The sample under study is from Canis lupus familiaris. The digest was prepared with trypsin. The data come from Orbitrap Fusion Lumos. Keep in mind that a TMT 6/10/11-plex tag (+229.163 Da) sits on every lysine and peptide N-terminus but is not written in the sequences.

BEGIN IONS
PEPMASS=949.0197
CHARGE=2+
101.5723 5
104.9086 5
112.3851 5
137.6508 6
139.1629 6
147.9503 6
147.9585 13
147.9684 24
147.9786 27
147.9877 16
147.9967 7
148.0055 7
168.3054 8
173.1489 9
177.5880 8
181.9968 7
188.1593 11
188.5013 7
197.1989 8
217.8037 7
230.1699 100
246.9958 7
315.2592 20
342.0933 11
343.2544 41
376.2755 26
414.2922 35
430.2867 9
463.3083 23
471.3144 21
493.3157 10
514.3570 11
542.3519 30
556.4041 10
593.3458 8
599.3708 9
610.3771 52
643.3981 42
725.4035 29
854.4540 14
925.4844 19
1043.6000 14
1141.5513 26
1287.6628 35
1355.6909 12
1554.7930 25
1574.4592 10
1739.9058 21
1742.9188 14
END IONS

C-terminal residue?
Lysine (K).

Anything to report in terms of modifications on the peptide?
No.

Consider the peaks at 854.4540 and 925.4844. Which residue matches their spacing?
Observed 71.0304, residue mass 71.0371, matched to alanine (A).

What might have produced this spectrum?
* LAGATISEAEDFSK - secure

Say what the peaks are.
230.1699 is cleaved tag, 315.2592 is a1, 343.2544 is b1, 376.2755 is y1, 414.2922 is b2, 463.3083 is y2, 471.3144 is b3, 514.3570 is a4, 542.3519 is b4, 593.3458 is y3-17, 610.3771 is y3, 643.3981 is b5, 725.4035 is y4, 854.4540 is y5, 925.4844 is y6, 1043.6000 is b9, 1141.5513 is y8, 1287.6628 is b11, 1355.6909 is y10, 1554.7930 is y13

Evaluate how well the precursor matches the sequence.
Theoretical m/z = 949.0196, thus error = +0.1 ppm.